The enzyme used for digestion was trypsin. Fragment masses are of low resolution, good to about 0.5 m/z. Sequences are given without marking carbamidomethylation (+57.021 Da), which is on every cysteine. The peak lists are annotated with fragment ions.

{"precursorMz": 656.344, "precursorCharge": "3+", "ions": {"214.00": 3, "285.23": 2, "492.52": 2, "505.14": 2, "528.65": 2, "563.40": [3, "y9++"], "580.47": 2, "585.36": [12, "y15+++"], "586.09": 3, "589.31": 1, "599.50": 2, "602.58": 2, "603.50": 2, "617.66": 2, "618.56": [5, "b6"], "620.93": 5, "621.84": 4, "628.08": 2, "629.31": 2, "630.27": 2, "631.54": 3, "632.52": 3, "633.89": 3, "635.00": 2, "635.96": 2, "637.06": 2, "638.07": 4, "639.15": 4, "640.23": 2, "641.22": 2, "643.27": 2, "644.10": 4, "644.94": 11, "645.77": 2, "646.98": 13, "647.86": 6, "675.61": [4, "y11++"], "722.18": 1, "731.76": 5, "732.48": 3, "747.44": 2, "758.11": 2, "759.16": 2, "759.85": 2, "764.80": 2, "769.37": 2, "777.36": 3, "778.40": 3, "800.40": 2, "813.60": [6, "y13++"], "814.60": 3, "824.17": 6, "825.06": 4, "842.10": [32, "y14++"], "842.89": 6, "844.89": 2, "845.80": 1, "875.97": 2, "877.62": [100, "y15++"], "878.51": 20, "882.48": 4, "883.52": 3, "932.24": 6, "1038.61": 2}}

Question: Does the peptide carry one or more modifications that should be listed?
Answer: None.

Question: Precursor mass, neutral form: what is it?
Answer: 1966.010 Da [(m/z − 1.00728) × 3].

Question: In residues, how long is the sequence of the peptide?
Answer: Peptide length = 17 residues.

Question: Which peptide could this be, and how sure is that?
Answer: NVAGYISHPINQFHLTR [secure]

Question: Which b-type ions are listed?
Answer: b6.